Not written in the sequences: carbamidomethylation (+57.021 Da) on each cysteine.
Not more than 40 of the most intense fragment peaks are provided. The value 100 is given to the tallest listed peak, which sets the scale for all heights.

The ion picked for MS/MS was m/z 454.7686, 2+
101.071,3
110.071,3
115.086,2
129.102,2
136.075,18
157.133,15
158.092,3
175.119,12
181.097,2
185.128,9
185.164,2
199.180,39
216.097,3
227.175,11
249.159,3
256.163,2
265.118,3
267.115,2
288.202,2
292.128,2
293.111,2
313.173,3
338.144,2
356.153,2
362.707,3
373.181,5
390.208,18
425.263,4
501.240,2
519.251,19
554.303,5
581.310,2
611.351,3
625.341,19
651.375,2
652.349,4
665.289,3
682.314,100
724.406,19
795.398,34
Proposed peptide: ALVAEHLR, probability 99%
Chemical formula: C40H69N13O11 | Error: -1.4 ppm | Bonds covered: 6 of 7 | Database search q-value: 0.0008 | Neutral mass: 907.523 Da
Annotation:
101.071,3 <n/a>
110.071,3 <imm H>
115.086,2 <n/a>
129.102,2 <n/a>
136.075,18 <n/a>
157.133,15 <a2>
158.092,3 <y1-17>
175.119,12 <y1>
181.097,2 <n/a>
185.128,9 <b2>
185.164,2 <n/a>
199.180,39 <n/a>
216.097,3 <n/a>
227.175,11 <n/a>
249.159,3 <n/a>
256.163,2 <n/a>
265.118,3 <n/a>
267.115,2 <n/a>
288.202,2 <y2>
292.128,2 <n/a>
293.111,2 <n/a>
313.173,3 <y5(2+)>
338.144,2 <internal AEH>
356.153,2 <n/a>
362.707,3 <y6(2+)>
373.181,5 <n/a>
390.208,18 <n/a>
425.263,4 <y3>
501.240,2 <n/a>
519.251,19 <n/a>
554.303,5 <y4>
581.310,2 <n/a>
611.351,3 <n/a>
625.341,19 <y5>
651.375,2 <n/a>
652.349,4 <n/a>
665.289,3 <n/a>
682.314,100 <n/a>
724.406,19 <y6>
795.398,34 <n/a>

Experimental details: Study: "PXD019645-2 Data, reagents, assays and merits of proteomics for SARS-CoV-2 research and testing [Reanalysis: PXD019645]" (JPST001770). The study provides deep-scale proteomes of cell lines used in SARS-CoV-2 research (Calu-3, Caco-2, ACE2-transfected A549 and Vero E6) and follows proteome changes in Vero E6 cells on viral infection. It also builds spectral libraries for DIA and PRM assays of SARS-CoV-2 proteins. The sample was digested using trypsin. The instrument in this experiment was Orbitrap Fusion Lumos.